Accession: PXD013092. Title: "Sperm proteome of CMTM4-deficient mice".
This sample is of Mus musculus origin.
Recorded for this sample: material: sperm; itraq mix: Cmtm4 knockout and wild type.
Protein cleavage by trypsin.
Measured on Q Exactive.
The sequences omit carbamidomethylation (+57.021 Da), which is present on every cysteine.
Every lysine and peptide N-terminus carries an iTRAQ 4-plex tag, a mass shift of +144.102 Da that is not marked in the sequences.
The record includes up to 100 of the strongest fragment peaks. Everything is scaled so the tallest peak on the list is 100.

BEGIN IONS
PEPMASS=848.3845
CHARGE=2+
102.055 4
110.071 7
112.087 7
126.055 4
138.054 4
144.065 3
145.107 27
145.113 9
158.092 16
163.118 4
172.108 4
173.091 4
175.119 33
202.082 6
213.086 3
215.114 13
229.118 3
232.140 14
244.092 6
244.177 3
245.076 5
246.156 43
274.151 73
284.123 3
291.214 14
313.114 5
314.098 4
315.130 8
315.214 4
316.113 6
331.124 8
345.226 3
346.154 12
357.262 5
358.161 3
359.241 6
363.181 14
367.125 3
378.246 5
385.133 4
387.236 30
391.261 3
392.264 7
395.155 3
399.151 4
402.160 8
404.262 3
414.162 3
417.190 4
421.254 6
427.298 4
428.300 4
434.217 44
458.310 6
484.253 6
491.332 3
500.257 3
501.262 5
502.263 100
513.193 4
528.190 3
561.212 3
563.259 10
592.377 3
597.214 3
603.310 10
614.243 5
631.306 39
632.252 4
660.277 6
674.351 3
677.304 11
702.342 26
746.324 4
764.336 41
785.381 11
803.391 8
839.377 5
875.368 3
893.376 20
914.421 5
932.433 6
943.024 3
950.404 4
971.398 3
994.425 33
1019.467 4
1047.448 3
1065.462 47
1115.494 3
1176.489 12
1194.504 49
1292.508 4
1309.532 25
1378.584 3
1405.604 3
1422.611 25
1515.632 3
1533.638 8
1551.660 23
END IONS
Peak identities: {"y1 +R": 175.119, "y2 +G": 232.140, "y3 +M": 363.181, "y4 +A": 434.217, "y5 +E": 563.259, "y6 +N": 677.304, "y7 +S": 764.336, "y8 +E": 893.376, "y9 +T": 994.425, "y10 +A": 1065.462, "y11 +E": 1194.504, "y12 +D": 1309.532, "y13 +L": 1422.611, "b1 +E": 274.151, "b2 +L": 387.236, "b3 +D": 502.263, "b4 +E": 631.306, "b5 +A": 702.342, "b6 +T": 803.391, "b7 +E": 932.433, "b8 +S": 1019.467, "y1-NH3": 158.092, "y2-NH3": 215.114, "y3-NH3": 346.154, "y4-NH3": 417.190, "y6-NH3": 660.277, "y7-H2O": 746.324, "y8-H2O": 875.368, "y10-H2O": 1047.448, "y11-H2O": 1176.489, "y12-NH3": 1292.508, "b3-H2O": 484.253, "b6-H2O": 785.381, "b7-H2O": 914.421, "b9-H2O": 1115.494, "a1": 246.156, "a2": 359.241, "a4": 603.310, "a5": 674.351, "precursor-H2O++": 839.377, "AT internal": 173.091, "SN internal": 202.082, "LD internal": 229.118, "NE internal": 244.092, "DE internal": 245.076, "ESN-H2O internal": 313.114, "NEA internal": 315.130, "DEA internal": 316.113, "ESN internal": 331.124, "LDE internal": 358.161, "SNEA internal": 402.160, "imm(E)": 102.055, "imm(R-NH3)": 112.087}
Candidate peptides:
  ELDEATESNEAMGR (confidence 99%)
Mods: only the fixed ones | Chemical formula: C64[13C]3H110N19[15N]O29S | Theoretical neutral mass: 1694.7539 Da | Precursor mass error: +0.3 ppm | Share of listed intensity explained: 79% | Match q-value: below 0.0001